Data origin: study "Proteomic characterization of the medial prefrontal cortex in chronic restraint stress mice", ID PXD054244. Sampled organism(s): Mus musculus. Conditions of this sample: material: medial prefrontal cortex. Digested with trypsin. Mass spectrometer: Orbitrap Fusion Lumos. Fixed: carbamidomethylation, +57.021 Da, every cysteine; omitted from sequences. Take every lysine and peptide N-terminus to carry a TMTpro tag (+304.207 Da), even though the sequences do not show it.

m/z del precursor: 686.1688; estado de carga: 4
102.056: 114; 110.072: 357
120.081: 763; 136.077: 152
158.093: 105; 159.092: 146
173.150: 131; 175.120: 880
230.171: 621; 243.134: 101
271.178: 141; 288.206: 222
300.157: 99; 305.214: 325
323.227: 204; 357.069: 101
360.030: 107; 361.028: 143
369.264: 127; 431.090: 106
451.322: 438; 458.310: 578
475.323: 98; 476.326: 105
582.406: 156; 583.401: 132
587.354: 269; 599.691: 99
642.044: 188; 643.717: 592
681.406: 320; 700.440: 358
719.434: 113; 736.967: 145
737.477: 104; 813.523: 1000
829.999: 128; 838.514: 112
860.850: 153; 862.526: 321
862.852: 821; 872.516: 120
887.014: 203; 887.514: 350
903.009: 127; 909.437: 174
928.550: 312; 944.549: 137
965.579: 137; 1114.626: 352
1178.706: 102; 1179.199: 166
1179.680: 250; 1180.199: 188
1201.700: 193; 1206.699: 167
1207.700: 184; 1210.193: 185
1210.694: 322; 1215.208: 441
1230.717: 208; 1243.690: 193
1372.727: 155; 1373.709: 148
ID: KVTKEEWDIIEGLIR - 0.99
Mods: only the fixed ones | Molecular formula: C107[13C]21H212N24[15N]6O34 | Theoretical neutral mass: 2740.6309 Da | Precursor mass error: +5.5 ppm | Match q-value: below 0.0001 | Precursor neutral mass: 2740.646 Da
Fragment assignments:
102.056: 114 Imm-E; 110.072: 357 unassigned
120.081: 763 unassigned; 136.077: 152 unassigned
158.093: 105 y1-NH3; 159.092: 146 Imm-W
173.150: 131 unassigned; 175.120: 880 y1
230.171: 621 unassigned; 243.134: 101 unassigned
271.178: 141 y2-NH3; 288.206: 222 y2
300.157: 99 internal IEG; 305.214: 325 cleaved tag
323.227: 204 unassigned; 357.069: 101 unassigned
360.030: 107 unassigned; 361.028: 143 unassigned
369.264: 127 b1^2; 431.090: 106 unassigned
451.322: 438 unassigned; 458.310: 578 y4
475.323: 98 unassigned; 476.326: 105 unassigned
582.406: 156 unassigned; 583.401: 132 unassigned
587.354: 269 y5; 599.691: 99 unassigned
642.044: 188 unassigned; 643.717: 592 b8^3
681.406: 320 b9^3; 700.440: 358 y6
719.434: 113 unassigned; 736.967: 145 unassigned
737.477: 104 unassigned; 813.523: 1000 y7
829.999: 128 unassigned; 838.514: 112 unassigned
860.850: 153 unassigned; 862.526: 321 unassigned
862.852: 821 unassigned; 872.516: 120 unassigned
887.014: 203 unassigned; 887.514: 350 unassigned
903.009: 127 y12^2; 909.437: 174 unassigned
928.550: 312 y8; 944.549: 137 unassigned
965.579: 137 unassigned; 1114.626: 352 y9
1178.706: 102 unassigned; 1179.199: 166 unassigned
1179.680: 250 unassigned; 1180.199: 188 unassigned
1201.700: 193 unassigned; 1206.699: 167 unassigned
1207.700: 184 unassigned; 1210.193: 185 unassigned
1210.694: 322 unassigned; 1215.208: 441 unassigned
1230.717: 208 unassigned; 1243.690: 193 unassigned
1372.727: 155 y11; 1373.709: 148 unassigned